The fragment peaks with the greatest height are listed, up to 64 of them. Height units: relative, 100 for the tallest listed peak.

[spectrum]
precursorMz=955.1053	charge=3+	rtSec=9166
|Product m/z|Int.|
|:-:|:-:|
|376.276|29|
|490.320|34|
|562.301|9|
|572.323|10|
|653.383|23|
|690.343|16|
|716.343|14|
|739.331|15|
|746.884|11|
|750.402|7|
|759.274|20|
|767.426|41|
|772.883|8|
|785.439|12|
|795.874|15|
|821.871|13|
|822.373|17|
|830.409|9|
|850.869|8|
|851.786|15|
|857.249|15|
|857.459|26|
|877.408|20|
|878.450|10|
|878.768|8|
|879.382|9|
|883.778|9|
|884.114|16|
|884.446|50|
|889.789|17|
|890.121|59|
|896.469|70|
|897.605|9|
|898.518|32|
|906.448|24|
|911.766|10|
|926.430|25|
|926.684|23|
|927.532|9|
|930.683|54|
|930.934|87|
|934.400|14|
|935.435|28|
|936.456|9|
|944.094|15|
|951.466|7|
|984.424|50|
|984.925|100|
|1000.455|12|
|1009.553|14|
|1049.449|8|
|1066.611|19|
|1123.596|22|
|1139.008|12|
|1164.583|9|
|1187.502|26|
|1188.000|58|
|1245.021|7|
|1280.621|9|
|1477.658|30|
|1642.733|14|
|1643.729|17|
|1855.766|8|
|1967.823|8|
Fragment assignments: 376.276 = y(1) +K(tmt), 490.320 = y(2) +N, 653.383 = y(3) +Y, 767.426 = y(4) +N, 896.469 = y(5) +E, 1009.553 = y(6) +I, 1123.596 = y(7) +N, 562.301 = y(7)^2, 572.323 = b(3) +(tmt)-NVE, 785.439 = b(5) +NV, 898.518 = b(6) +I, 1164.583 = b(8) +S(ph)V, 1967.823 = b(14), 750.402 = y(4)-NH3, 878.450 = y(5)-H2O, 934.400 = y(13)-H3PO4^2, 1066.611 = b(8)-H3PO4, 1642.733 = b(12)-H3PO4, 1643.729 = b(12)-H3PO4+i
Top candidate: (tmt)-NVENVIS(ph)VDT(ph)S(ph)INIENYNK(tmt)
Assignment confidence: 98%
Mods: a TMT 6/10/11-plex tag on the N-terminus, phosphorylation on S7, phosphorylation on T10, phosphorylation on S11 and a TMT 6/10/11-plex tag on K19
Elemental formula: C108[13C]8H192N27[15N]2O48P3
Theoretical neutral mass: 2862.2896 Da
Bond coverage: 11 of 18
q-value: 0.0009
From protein: Uncharacterized protein (PF3D7_0504800, C0H4C4)
Residues: 3433-3451
Organism: Plasmodium falciparum
Neutral mass: 2862.294 Da

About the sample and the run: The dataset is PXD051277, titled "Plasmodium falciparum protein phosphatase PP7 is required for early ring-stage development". Derived from Plasmodium falciparum 3D7. Conditions of this sample: strain: 3D7 DiCre PP7-HA:loxP; material: schizonts (saponin-lysed parasite pellet); medium: RPMI 1640 with Albumax II in human erythrocytes; extract: SMOAC phosphopeptide enrichment, basic reversed-phase fractionation; tmt channels: vehicle (DMSO) vs rapamycin-induced PP7 disruption, 5 each; fraction: fraction 4. Digestion: trypsin. The spectra come from Orbitrap Eclipse, and fragmentation was by CID.